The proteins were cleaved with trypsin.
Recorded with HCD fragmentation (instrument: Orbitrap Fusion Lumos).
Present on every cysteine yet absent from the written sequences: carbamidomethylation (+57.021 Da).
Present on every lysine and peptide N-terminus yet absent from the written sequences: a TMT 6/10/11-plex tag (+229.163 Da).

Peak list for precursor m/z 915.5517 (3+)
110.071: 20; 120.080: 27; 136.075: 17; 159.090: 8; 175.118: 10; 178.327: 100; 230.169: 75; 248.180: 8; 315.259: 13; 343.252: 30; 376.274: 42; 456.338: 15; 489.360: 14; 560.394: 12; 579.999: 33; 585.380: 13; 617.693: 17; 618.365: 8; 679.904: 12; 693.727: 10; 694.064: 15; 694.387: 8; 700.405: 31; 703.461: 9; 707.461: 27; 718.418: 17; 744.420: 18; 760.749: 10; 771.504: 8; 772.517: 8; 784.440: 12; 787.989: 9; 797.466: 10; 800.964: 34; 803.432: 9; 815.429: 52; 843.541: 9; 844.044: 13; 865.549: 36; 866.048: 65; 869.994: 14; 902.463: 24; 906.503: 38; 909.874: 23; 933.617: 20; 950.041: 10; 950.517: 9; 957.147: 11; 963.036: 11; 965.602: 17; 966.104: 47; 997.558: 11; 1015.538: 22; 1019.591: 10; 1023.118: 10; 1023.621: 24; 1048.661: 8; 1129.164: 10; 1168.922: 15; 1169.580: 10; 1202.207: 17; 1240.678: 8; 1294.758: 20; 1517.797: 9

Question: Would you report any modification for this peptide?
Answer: Yes, the peptide carries deamidation on N5.

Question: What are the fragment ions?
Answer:
- y1 +K, 376.274
- y2 +I, 489.360
- y3 +A, 560.394
- y4 +F, 707.461
- y6 +II, 933.617
- y7 +D, 1048.661
- y8++ +K, 703.461
- y11++ +PQV, 865.549
- y13++ +SI, 965.602
- y14++ +N[+0.9840], 1023.118
- b1 +I, 343.252
- b2 +L, 456.338
- b3 +E, 585.380
- b4 +D, 700.405
- b5 +N[+0.9840], 815.429
- b6 +S, 902.463
- b7 +I, 1015.538
- b12++, 906.503
- b13++ +I, 963.036
- b14++ +I, 1019.591
- a1, 315.259
- parent-NH3+++, 909.874
- int. PQVKD, 797.466
- imm(F), 120.080
- intact tag, 230.169
- y11++ 13C, 866.048
- y14++ 13C, 1023.621

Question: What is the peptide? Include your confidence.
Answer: ILEDN[+0.9840]SIPQVKDIIFAIK
Confidence: very high, 99%

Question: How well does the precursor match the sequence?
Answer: The deviation from the calculated m/z of 915.5521 is -0.4 ppm.

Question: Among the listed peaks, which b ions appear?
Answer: b1, b2, b3, b4, b5, b6, b7, b12, b13 and b14.